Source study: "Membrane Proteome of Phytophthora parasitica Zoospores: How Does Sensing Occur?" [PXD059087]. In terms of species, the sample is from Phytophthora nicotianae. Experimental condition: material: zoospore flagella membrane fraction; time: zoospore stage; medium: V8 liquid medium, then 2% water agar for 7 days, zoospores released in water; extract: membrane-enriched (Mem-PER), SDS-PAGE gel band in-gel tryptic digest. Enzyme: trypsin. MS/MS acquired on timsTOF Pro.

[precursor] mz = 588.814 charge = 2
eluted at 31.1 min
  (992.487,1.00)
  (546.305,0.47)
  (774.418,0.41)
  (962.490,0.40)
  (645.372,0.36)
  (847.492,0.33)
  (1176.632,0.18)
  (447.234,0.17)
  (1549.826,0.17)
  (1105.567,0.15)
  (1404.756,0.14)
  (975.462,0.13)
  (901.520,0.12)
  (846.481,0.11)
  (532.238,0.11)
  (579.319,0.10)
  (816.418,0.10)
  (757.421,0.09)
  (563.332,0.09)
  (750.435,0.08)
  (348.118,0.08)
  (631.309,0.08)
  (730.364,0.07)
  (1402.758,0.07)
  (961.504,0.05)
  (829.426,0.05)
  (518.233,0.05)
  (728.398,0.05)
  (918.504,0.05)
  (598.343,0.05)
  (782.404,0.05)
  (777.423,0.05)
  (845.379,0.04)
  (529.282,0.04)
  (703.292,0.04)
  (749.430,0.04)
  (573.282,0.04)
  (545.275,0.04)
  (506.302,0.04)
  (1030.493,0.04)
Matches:
- AIW(diox)EVVNWK (90%)
Monoisotopic mass: 1175.5975 Da | Intensity explained: 54% | Bond coverage: 7 of 8 | Observed mass: 1175.613 Da
Fragment ions:
348.118  internal W(diox)E
447.234  y3
529.282  y4-17
532.238  b4
546.305  y4
631.309  b5
645.372  y5
730.364  b6
774.418  y6
975.462  y7-17
992.487  y7
1030.493  b8
1105.567  y8